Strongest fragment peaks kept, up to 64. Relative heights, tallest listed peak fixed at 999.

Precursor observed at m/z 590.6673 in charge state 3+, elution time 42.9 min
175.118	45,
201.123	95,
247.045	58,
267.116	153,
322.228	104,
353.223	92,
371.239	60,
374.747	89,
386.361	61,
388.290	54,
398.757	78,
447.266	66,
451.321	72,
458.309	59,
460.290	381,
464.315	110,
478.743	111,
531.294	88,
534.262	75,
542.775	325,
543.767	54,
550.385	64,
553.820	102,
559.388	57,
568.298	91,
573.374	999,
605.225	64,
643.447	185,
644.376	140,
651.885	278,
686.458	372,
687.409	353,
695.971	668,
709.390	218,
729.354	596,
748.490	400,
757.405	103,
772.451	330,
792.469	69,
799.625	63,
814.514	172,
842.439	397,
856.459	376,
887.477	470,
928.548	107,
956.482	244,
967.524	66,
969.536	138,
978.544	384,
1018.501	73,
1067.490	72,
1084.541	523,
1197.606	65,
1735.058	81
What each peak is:
m/z 175.12: y_1+
m/z 460.29: y_4+
m/z 573.37: y_5+
m/z 686.46: y_6+
m/z 814.51: y_7+
m/z 928.55: y_8+
m/z 371.24: b_3+
m/z 729.35: b_6+
m/z 842.44: b_7+
m/z 956.48: b_8+
m/z 478.74: b_8++
m/z 1084.54: b_9+
m/z 542.78: b_9++
m/z 398.76: y_7-H2O++
m/z 534.26: b_9-NH3++
Best candidate: RITQDDLNQILATIR (0.99)
Mods: none
Calculated monoisotopic mass: 1768.9795 Da
Precursor mass error: +0.3 ppm
Bond coverage: 8 of 14
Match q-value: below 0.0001
Protein match: Cell wall synthesis protein Wag31 (FEAC_18950, A0A0D8FTG4)
Residues: 537-551
Observed mass: 1768.980 Da
Residues the ladder does not order: R1-T3, Q4-D6, A12-I14

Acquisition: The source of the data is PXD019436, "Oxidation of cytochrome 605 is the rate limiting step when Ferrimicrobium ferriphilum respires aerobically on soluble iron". Sampled organism(s): Ferrimicrobium acidiphilum DSM 19497. The study asks which respiratory proteins let the acidophilic actinobacterium Ferrimicrobium acidiphilum oxidise extracellular ferrous iron, combining in situ absorbance kinetics on intact cells with genomic and proteomic analysis. For the proteome, a single cell pellet was digested and fractionated offline into 12 fractions, each analysed by LC-MS/MS. Experimental condition: strain: DSM 19497; material: cells. Protease used: trypsin. Recorded with HCD fragmentation (instrument: Orbitrap Fusion).